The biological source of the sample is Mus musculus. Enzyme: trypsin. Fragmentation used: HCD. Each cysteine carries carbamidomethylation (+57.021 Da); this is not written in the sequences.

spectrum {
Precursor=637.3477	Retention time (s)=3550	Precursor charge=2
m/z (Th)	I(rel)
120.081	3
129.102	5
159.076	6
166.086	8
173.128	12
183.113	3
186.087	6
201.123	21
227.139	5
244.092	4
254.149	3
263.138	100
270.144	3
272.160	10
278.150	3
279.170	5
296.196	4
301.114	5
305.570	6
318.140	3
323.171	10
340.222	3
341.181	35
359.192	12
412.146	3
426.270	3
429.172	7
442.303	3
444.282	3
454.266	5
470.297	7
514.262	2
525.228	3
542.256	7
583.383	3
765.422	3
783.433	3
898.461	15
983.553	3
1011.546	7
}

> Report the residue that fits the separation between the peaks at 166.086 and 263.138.
Here the gap is 97.052, a match for proline (P) with its residue mass of 97.053.

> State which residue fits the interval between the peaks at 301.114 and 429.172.
Gap 128.058: glutamine (Q), residue mass 128.059.

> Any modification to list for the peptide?
No, none to report.

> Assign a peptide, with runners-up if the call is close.
ANDQLKIDIPF - probable

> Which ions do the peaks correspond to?
mz,ion
120.08,immonium F
166.09,y1
186.09,b2
244.09,DQ internal
263.14,y2
301.11,b3
412.15,b4-NH3
429.17,b4
470.30,LKID internal
514.26,a5
525.23,b5-NH3
542.26,b5
765.42,b7-H2O
783.43,b7
898.46,b8
983.55,a9
1011.55,b9

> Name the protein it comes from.
Titin (Ttn, A2ASS6), residues 27197 to 27207.

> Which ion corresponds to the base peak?
At m/z 263.138: y2, corresponding to the last 2 residues (PF), charge 1+.

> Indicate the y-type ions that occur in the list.
y1 and y2.

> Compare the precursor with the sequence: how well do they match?
Since the calculated m/z is 637.3430, the error works out to +7.4 ppm.